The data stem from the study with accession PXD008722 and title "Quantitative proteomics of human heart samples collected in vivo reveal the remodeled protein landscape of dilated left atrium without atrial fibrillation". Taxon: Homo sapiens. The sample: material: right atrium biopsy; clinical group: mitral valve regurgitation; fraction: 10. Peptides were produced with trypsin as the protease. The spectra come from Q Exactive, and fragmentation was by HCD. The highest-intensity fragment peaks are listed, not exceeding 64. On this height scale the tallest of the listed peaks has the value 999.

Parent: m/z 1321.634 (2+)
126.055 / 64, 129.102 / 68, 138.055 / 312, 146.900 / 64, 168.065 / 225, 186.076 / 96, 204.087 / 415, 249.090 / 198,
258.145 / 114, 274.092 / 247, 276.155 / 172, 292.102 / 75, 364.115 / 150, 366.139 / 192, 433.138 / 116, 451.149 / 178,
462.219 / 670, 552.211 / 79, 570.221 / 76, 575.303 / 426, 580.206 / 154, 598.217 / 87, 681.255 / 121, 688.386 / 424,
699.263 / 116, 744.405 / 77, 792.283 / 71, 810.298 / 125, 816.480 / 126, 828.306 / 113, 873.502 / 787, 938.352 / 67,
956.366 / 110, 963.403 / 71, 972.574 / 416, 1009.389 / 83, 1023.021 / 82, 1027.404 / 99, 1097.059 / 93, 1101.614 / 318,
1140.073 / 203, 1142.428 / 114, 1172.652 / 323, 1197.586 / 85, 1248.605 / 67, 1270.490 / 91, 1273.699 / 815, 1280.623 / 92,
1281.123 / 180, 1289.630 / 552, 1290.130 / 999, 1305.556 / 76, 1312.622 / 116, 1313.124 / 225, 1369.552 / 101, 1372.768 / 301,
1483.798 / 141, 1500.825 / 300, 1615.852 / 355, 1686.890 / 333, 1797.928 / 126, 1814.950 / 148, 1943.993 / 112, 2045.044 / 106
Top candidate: M[+15.9949]TDSFTEQADQVTAEVGKLLGEEK
ID confidence: confident
Mods: oxidation on M1
Elemental formula: C111H180N28O44S
Theoretical neutral mass: 2641.2429 Da
Explained intensity: 83%
Protein match: Dihydropteridine reductase (QDPR, P09417)
Neutral mass: 2641.253 Da
Order not shown by the fragments: M1-T2, G21-E22, E23-K24
Marked peaks: y1-H2O 129.102, b2 249.090, y2-H2O 258.145, y2 276.155, b3 364.115, b4-H2O 433.138, b4 451.149, y4 462.219, a5 570.221, y5 575.303, b5-H2O 580.206, b5 598.217, b6-H2O 681.255, y6 688.386, b6 699.263, b7-H2O 810.298, y7 816.480, b7 828.306, y8 873.502, b8-H2O 938.352, b8 956.366, b9-CH4SO 963.403, y9 972.574, b9-H2O 1009.389, y19++ 1023.021, b9 1027.404, y10 1101.614, y21++ 1140.073, b10 1142.428, y11 1172.652, y22++ 1197.586, b11 1270.490, y12 1273.699, parent-CH4SO++ 1289.630, parent-CH4SO++ 13C 1290.130, b12-CH4SO 1305.556, parent-H2O++ 1312.622, parent-NH3++ 1313.124, b12 1369.552, y13 1372.768, y14-NH3 1483.798, y14 1500.825, y15 1615.852, y16 1686.890, y17-NH3 1797.928, y17 1814.950, y18 1943.993, y19 2045.044